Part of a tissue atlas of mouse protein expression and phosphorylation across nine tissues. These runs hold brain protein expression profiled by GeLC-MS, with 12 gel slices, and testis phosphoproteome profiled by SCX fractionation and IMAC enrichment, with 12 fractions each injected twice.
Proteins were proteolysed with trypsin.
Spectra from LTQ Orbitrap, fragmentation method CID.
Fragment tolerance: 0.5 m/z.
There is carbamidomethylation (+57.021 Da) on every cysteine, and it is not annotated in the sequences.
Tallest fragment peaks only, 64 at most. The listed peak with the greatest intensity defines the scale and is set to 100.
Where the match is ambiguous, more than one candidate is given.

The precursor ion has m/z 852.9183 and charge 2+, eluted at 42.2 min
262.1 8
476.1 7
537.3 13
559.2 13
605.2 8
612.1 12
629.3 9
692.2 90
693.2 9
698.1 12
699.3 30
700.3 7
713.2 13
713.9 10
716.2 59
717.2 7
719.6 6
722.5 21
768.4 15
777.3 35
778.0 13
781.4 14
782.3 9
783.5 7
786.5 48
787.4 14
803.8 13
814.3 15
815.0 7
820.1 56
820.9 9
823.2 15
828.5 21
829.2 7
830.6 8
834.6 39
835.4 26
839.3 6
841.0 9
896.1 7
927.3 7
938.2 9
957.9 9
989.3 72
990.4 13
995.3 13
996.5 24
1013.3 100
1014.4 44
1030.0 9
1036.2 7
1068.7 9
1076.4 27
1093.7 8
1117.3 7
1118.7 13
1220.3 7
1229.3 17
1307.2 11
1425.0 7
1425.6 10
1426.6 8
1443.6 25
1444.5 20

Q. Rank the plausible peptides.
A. LGNLSGSSPTVSETLQD
Est. probability: 99%
Lower-ranked matches: none

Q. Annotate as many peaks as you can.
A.
1013.3 → b11
692.2 → y6
989.3 → y9
716.2 → b8
1014.4 → b11 isotope
699.3 → b8-NH3
1076.4 → y10
1443.6 → b15
1444.5 → b15 isotope
1229.3 → b13
990.4 → y9 isotope
995.3 → b11-H2O
698.1 → b8-H2O
612.1 → b7-NH3
1307.2 → y13
1425.6 → b15-H2O
629.3 → b7
693.2 → y6 isotope
605.2 → y5
262.1 → y2
476.1 → y4
717.2 → b8 isotope
1220.3 → y12
896.1 → b10-H2O
700.3 → b8-NH3 isotope

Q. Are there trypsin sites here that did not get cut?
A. No site was missed.

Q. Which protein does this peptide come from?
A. ENTH domain containing 1 (Enthd1, E9Q1Z2), residues 591 to 607.